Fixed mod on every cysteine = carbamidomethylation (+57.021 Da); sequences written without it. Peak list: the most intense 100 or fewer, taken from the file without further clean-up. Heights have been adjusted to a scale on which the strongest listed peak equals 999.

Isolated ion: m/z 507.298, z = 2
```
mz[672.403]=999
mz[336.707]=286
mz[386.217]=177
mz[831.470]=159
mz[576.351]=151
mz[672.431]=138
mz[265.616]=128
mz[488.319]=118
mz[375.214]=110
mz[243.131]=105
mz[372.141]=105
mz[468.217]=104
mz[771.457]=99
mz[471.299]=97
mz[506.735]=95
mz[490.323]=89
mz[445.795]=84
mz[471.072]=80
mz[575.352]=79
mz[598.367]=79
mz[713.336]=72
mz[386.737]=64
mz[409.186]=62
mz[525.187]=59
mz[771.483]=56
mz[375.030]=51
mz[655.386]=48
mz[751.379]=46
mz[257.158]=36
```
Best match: EIVPSTLVR (0.90)
PTMs: none
Chemical formula: C45H80N12O14
Intensity explained: 48%
Backbone bonds with an ion: 4 of 8
Source protein: Uncharacterized protein (BruAb2_0445, Q578R5)
Residues: 73-81
Species: Brucella abortus
Observed mass: 1012.581 Da
Ions assigned: 243.131 b2, 257.158 y2-NH3, 336.707 y6 2+, 471.299 y4-NH3, 488.319 y4, 575.352 y5, 655.386 y6-NH3, 672.403 y6, 771.483 y7

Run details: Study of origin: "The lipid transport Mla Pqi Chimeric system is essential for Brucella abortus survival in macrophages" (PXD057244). Source organism: Brucella abortus. Recorded for this sample: material: cell lysate; extract: Strep-tag affinity pull-down of MpcA (MagStrep XT beads). Proteins were cut into peptides with trypsin. The measurements were made on timsTOF Pro.